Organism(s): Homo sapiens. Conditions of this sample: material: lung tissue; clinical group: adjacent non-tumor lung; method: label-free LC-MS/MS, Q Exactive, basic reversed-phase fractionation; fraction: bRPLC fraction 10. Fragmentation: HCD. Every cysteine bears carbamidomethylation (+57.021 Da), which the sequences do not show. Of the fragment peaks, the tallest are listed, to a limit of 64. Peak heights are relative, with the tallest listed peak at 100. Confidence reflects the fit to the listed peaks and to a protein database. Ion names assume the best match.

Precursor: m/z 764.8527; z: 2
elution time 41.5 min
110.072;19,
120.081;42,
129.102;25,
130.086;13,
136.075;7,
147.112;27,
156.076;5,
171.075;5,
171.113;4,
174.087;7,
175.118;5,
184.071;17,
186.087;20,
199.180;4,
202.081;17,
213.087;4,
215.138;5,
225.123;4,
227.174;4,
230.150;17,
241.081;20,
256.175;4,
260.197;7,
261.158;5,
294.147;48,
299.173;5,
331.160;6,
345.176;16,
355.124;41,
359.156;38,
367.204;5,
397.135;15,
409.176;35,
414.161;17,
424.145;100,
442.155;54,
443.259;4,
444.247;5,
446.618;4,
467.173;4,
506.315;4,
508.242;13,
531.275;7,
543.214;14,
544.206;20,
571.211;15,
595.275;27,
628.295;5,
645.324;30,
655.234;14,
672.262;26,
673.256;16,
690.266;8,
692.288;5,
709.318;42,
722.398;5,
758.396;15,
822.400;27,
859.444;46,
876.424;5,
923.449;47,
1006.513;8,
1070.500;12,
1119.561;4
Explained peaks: {"b4-NH3": 442.155, "y2": 294.147, "y8": 923.449, "y8-CH4SO": 859.444, "y6": 709.318, "imm(F)": 120.081, "b3-NH3": 355.124, "y3": 409.176, "y7": 822.400, "y5": 595.275, "y1": 147.112, "y1-H2O": 129.102, "b2-NH3": 241.081, "internal NS-H2O": 184.071, "internal NS": 202.081, "y2-CH4SO": 230.150, "y3-CH4SO": 345.176, "y4": 508.242, "y1-NH3": 130.086, "y9-CH4SO": 1006.513, "b6-NH3": 690.266, "internal NS-CO": 174.087, "y5-CH4SO": 531.275, "y6-NH3": 692.288, "y4-CH4SO": 444.247, "internal TI": 215.138}
Candidate sequences:
  QENSFTINSVDM[+15.9949]K [confident, 99%]
Mods: oxidation on M12 | Elemental formula: C63H101N17O25S | Explained intensity: 56% | From protein: Platelet endothelial cell adhesion molecule (PECAM1, P16284) | Species: Homo sapiens | Observed mass: 1527.691 Da | Order not fixed by the main ion series: Q1-F5